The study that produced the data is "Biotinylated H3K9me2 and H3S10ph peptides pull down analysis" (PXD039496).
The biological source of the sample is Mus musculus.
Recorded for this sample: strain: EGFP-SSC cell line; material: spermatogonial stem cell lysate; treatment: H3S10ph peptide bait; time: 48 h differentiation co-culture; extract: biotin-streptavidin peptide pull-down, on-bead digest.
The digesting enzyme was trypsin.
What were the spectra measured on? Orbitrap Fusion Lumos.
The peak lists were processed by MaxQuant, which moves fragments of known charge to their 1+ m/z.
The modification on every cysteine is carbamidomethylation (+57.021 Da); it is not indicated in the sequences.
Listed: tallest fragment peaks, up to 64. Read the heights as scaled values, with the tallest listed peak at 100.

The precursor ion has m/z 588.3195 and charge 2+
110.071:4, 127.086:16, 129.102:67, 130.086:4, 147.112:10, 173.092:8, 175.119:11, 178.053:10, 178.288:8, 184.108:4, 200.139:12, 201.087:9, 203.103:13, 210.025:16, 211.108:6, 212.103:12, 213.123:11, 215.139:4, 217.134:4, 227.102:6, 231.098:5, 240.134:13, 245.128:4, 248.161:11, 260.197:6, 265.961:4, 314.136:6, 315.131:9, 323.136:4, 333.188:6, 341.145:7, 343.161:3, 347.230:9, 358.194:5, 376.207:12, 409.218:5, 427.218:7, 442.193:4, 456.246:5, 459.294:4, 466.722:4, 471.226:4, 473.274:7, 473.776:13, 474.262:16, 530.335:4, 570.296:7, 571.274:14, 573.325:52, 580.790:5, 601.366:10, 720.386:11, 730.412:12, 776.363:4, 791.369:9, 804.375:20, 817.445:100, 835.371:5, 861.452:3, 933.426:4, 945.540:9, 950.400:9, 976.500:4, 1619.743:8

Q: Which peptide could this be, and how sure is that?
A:
1. TEKPFPESLK | high, 99%

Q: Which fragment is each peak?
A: 147.112 (y1) | 260.197 (y2) | 347.230 (y3) | 573.325 (y5) | 720.386 (y6) | 817.445 (y7) | 945.540 (y8) | 473.274 (y8^2+) | 231.098 (b2) | 456.246 (b4) | 129.102 (y1-18) | 130.086 (y1-17) | 203.103 (a2) | 314.136 (internal PES) | 427.218 (internal PESL) | 471.226 (internal PFPE)